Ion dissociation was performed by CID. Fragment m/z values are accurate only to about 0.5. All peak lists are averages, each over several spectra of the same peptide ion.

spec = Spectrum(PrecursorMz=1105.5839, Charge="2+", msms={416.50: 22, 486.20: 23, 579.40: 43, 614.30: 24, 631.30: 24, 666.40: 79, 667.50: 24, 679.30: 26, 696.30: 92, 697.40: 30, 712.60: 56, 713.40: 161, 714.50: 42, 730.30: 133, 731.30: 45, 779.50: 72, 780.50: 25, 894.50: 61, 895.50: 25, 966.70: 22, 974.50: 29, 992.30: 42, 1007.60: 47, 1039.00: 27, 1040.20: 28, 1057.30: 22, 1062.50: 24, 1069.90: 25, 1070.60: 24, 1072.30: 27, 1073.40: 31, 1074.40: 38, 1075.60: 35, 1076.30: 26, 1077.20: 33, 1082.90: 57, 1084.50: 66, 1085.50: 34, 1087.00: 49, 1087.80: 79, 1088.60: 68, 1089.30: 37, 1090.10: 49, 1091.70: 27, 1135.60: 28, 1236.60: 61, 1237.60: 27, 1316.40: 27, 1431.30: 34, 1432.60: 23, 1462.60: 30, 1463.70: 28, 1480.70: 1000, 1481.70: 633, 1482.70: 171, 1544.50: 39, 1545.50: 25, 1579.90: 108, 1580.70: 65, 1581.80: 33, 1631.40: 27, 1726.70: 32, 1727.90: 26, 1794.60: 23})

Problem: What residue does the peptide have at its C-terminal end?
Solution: R, arginine.

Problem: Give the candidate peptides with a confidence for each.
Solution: LNQQFVPFTQLDLSYLQR [confident, 99%]

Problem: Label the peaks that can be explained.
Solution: y4 (579.40); y5 (666.40); y6 (779.50); y7 (894.50); y8 (1007.60); y9 (1135.60); y10 (1236.60); y12 (1480.70); y13 (1579.90); b5 (631.30); b6 (730.30); b8 (974.50); b9 (1075.60); b5-NH3 (614.30); b6-NH3 (713.40); y5 isotope (667.50); b6-NH3 isotope (714.50); b6 isotope (731.30); y6 isotope (780.50); y7 isotope (895.50); y10 isotope (1237.60); y12 isotope (1481.70)

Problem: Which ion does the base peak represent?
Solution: The ion y12 gives the peak at m/z 1480.70; it corresponds to the last 12 residues (PFTQLDLSYLQR), charge 1+.

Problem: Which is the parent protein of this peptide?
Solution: Alpha-1,3-mannosyl-glycoprotein 2-beta-N-acetylglucosaminyltransferase (Mgat1, Q09325), residues 336 to 353.

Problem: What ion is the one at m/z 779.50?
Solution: m/z 779.50 corresponds to y6, i.e. the last 6 residues (LSYLQR), charge 1+.

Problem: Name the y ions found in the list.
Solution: y4, y5, y6, y7, y8, y9, y10, y12 and y13.